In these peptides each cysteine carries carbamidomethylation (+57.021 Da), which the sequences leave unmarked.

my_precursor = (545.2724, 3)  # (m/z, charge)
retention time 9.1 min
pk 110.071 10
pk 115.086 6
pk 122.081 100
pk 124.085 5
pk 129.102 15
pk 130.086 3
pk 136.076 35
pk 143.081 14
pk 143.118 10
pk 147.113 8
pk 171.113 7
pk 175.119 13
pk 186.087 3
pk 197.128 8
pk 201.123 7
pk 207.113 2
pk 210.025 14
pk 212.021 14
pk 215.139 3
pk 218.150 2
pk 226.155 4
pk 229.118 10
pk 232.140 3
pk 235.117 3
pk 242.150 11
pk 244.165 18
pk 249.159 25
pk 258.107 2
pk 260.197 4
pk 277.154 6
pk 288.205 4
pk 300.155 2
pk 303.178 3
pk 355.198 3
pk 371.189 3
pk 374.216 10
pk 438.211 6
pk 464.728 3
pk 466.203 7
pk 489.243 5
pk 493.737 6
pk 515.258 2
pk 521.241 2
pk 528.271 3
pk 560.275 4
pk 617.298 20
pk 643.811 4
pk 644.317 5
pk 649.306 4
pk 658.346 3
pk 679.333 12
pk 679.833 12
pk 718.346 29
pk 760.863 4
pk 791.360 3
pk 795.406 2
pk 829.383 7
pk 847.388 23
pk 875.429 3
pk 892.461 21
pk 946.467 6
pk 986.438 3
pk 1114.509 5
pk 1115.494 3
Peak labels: 147.113 y1 +K, 244.165 y2 +P, 658.346 y6, 795.406 y7 +H, 892.461 y8 +P, 515.258 y9(2+) +H, 643.811 y12(2+) +GAE, 679.333 y13(2+) +A, 760.863 y14(2+) +Y, 277.154 b2 +IY, 129.102 y1-18, 130.086 y1-17, 226.155 y2-18, 355.198 y3-17, 875.429 y8-17, 249.159 a2, 258.107 internal GAE, 521.241 internal PHSAQ, 649.306 internal PHSAQQ, 110.071 immonium H, 136.076 immonium Y, 644.317 y12(2+) 13C, 679.833 y13(2+) 13C
Possible identities:
1. IYAGAEHPHSAQQPK [confident, 99%]
Elemental formula: C72H108N22O22 | Theoretical neutral mass: 1632.8009 Da | Matched intensity: 34% | Bonds covered: 9 of 14 | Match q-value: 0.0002 | Measured neutral mass: 1632.795 Da

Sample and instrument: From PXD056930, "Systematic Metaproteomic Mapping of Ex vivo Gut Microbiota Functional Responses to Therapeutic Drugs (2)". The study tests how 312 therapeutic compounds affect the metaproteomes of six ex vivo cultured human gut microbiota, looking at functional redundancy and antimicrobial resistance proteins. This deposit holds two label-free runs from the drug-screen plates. Sample conditions: organism: human gut metagenome; material: feces (ex vivo cultured gut microbiota). Digestion was done with trypsin. Fragmentation was carried out by HCD, with Orbitrap Exploris 480 as the instrument.